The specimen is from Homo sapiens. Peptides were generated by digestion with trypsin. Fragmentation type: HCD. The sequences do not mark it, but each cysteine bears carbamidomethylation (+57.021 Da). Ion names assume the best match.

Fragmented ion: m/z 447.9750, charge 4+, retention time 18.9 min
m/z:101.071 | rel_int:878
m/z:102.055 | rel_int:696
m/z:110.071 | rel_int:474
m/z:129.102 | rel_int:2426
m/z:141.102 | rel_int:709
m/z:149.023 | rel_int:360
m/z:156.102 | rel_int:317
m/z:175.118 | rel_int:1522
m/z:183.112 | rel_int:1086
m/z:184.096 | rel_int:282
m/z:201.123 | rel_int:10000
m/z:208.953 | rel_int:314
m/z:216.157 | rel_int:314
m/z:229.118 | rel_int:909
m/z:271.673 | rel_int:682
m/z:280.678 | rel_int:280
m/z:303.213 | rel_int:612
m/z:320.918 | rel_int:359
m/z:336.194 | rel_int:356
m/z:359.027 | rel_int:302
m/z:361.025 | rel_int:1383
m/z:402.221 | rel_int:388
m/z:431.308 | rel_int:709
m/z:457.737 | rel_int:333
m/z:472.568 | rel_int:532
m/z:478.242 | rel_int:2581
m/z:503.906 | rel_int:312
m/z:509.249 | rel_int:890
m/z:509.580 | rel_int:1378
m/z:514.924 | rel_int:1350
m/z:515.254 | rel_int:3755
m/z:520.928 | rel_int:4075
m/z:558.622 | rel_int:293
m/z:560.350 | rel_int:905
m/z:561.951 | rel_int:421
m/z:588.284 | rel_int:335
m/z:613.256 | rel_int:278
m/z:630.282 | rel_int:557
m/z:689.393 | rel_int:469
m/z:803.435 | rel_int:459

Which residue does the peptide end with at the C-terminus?
Residue: arginine (R).

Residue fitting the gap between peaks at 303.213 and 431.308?
A residue mass of 128.095, that of lysine (K), matches the observed gap of 128.095.

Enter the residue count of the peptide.
It contains 14 residues.

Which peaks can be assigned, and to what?
y1 175.118 | y2 303.213 | y3 431.308 | y3 2+ 216.157 | y4 560.350 | y4 2+ 280.678 | y5 689.393 | y6 803.435 | y6 2+ 402.221 | y9 2+ 588.284 | y11 3+ 478.242 | y12 3+ 520.928 | y13 3+ 558.622 | b2 229.118 | y4-H2O 2+ 271.673 | y5-H2O 2+ 336.194 | y7-NH3 2+ 457.737 | a2 201.123 | immonium Q 101.071 | immonium E 102.055

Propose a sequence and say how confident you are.
DLQTRDEQNEEKKR
ID confidence: confident, 99%

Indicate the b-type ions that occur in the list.
b2.

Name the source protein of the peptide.
Myosin-10 (MYH10, P35580), residues 1579 to 1592.

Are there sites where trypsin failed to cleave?
n = 3; after R5, K12 and K13.

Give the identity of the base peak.
For m/z 201.123, the assignment is a2: the first 2 residues (DL), charge 1+, minus CO.